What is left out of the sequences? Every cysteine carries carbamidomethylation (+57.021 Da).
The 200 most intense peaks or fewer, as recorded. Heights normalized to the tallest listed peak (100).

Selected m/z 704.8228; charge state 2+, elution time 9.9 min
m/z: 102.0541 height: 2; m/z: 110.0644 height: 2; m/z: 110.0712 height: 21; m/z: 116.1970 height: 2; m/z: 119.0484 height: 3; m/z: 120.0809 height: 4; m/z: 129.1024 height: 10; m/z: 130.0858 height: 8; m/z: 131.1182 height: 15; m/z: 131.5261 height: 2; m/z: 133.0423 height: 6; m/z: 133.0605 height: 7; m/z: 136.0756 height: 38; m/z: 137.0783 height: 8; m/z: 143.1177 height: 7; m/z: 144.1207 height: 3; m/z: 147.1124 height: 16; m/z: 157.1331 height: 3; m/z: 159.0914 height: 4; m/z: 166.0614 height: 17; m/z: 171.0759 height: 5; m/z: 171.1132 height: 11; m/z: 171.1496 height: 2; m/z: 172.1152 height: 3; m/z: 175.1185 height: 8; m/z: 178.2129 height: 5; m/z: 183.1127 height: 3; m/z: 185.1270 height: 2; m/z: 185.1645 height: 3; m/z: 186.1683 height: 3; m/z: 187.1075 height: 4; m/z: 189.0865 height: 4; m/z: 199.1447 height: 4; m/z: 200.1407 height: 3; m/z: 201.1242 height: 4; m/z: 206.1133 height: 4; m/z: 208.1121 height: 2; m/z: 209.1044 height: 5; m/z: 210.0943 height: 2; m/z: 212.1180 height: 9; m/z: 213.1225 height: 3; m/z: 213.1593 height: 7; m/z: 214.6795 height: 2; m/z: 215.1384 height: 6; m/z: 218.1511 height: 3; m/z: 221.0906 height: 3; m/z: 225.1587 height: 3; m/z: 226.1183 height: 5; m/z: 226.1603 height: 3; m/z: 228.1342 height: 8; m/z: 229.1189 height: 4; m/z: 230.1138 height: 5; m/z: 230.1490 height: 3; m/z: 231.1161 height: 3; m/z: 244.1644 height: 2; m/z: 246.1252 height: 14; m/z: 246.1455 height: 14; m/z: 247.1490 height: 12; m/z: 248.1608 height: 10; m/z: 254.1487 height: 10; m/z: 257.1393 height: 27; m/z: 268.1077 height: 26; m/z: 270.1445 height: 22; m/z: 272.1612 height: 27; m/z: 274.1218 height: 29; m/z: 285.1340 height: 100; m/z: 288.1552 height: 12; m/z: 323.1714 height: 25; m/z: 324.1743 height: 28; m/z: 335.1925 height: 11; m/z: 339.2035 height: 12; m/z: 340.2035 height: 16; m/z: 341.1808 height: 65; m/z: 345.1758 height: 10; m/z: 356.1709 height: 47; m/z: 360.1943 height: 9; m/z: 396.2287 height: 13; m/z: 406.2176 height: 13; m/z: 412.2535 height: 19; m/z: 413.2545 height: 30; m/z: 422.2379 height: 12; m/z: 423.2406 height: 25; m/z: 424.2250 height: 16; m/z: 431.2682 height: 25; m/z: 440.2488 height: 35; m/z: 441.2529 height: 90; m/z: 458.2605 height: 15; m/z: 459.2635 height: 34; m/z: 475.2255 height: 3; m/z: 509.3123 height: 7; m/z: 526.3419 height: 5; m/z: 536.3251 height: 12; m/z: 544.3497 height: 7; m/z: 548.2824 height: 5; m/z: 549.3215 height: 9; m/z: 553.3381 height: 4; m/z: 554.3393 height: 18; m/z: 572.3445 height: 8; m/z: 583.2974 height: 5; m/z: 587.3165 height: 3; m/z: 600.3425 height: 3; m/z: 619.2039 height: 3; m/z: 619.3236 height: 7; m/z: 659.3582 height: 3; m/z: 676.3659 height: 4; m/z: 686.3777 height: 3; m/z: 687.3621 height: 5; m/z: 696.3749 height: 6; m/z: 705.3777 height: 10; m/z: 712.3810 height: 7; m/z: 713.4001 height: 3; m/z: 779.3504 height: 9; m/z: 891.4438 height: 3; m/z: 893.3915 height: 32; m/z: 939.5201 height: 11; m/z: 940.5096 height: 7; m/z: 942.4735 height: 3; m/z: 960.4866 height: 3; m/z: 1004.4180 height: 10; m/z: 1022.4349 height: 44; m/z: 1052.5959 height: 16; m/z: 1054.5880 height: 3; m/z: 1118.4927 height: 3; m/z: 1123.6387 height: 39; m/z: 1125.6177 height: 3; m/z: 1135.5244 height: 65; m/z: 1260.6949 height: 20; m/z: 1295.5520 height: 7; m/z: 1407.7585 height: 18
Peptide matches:
- ICLENCAEIMR: secure, 99%
Explained intensity: 15%; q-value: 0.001; Neutral mass: 1407.631 Da; Residues the ladder does not order: E8-M10
Marked peaks: {"175.1185": "y1", "548.2824": "y4", "619.3236": "y5", "779.3504": "y6", "893.3915": "y7", "1022.4349": "y8", "1135.5244": "y9", "1295.5520": "y10", "274.1218": "b2", "1004.4180": "y8-H2O", "1118.4927": "y9-NH3", "246.1252": "a2", "102.0541": "immonium E", "133.0423": "immonium C(cam)"}

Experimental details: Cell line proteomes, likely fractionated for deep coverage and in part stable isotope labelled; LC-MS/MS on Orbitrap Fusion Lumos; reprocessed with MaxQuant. Digestion protease: trypsin. Acquired on Orbitrap Fusion Lumos.